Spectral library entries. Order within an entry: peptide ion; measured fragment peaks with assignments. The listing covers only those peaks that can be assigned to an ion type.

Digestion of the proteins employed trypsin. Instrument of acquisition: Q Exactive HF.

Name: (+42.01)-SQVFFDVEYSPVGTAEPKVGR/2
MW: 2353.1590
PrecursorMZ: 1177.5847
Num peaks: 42
120.080 8 F immonium
169.133 2 internal-PV-CO
175.118 3 y1
197.128 1 internal-PV
201.123 2 internal-VE-CO
226.154 2 internal-PK
228.133 3 internal-QV
229.118 3 internal-VE
232.139 8 y2
240.097 68 b2-H2O
247.143 4 internal-VF
258.108 44 b2
329.181 14 a3
331.205 5 y3
339.165 4 b3-H2O
340.150 2 b3-NH3
344.146 2 internal-DVE
357.176 100 b3
410.171 9 internal-FFD
486.229 2 b4-H2O
504.244 37 b4
509.239 5 internal-VFFD
539.328 2 y5-NH3
555.274 2 internal-PVGTAE
556.355 39 y5
651.311 6 b5
685.396 4 y6
748.329 1 b6-H2O
756.438 5 y7
766.337 3 b6
857.476 4 y8
865.409 3 b7
914.502 10 y9
1013.562 3 y10
1110.624 28 y11
1180.629 2 y12-NH3
1197.655 17 y12
1360.715 14 y13
1472.732 3 y14-NH3
1489.764 13 y14
1588.828 7 y15
1703.856 8 y16
Probability correct: 99%

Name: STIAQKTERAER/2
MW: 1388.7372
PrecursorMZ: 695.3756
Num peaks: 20
158.093 7 y1-NH3
161.092 10 a2
175.119 100 y1
189.087 31 b2
284.159 51 b3-H2O
302.172 29 b3
304.160 8 y2
355.197 8 b4-H2O
373.208 21 b4
375.199 13 y3
531.300 13 y4
643.312 8 y5-NH3
686.867 18 precursor-NH3²⁺
744.359 29 y6-NH3
761.390 9 y6
872.458 21 y7-NH3
889.482 9 y7
1000.515 16 y8-NH3
1017.540 8 y8
1071.547 24 y9-NH3
Probability correct: 99%

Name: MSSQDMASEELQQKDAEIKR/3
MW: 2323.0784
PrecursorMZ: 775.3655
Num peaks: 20
175.119 100 y1
191.085 41 a2
201.069 17 b2-H2O
219.080 40 b2
288.103 20 b3-H2O
303.213 16 y2
331.125 35 internal-SQD
346.125 33 internal-SEE
416.296 19 y3
417.163 14 internal-ASEE
418.155 23 internal-SSQD
549.798 14 y9-NH3²⁺
616.376 59 y5
731.399 45 y6
787.411 37 y13²⁺
822.922 18 y14²⁺
859.494 37 y7
945.960 19 y16²⁺
987.552 45 y8
1115.612 29 y9
Probability correct: 99%

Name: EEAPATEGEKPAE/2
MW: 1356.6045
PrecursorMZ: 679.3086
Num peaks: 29
130.049 13 y1-H2O
148.060 16 y1
219.096 11 y2
231.097 100 a2
240.134 33 internal-APA
241.082 61 b2-H2O
252.135 33 internal-PAT-H2O
259.092 82 b2
270.144 35 internal-PAT
288.117 12 internal-TEG
297.156 12 internal-GEK-H2O
312.119 21 b3-H2O
315.165 11 internal-GEK
316.113 11 internal-EGE
316.150 84 y3
330.129 9 b3
399.185 21 internal-PATE
409.172 19 b4-H2O
417.161 31 internal-TEGE
444.248 37 y4
505.744 16 y10-H2O²⁺
514.750 11 y10²⁺
585.249 33 internal-PATEGE
630.307 41 y6
741.335 14 y7-H2O
759.346 21 y7
860.398 51 y8
931.435 33 y9
1028.487 46 y10
Probability correct: 99%

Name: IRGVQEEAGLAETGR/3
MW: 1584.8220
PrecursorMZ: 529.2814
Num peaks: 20
127.086 10 b2-NH3²⁺
158.092 15 y1-NH3
175.119 33 y1
242.149 8 internal-AGL
253.167 9 b2-NH3
316.161 14 y3-NH3
333.188 39 y3
398.286 19 a4
426.282 17 b4
462.230 39 y4
533.268 100 y5
554.342 30 b5
646.348 15 y6
683.384 35 b6
703.370 53 y7
774.411 31 y8
784.428 15 a7
812.427 30 b7
912.489 16 a9
940.488 45 b9
Probability correct: 99%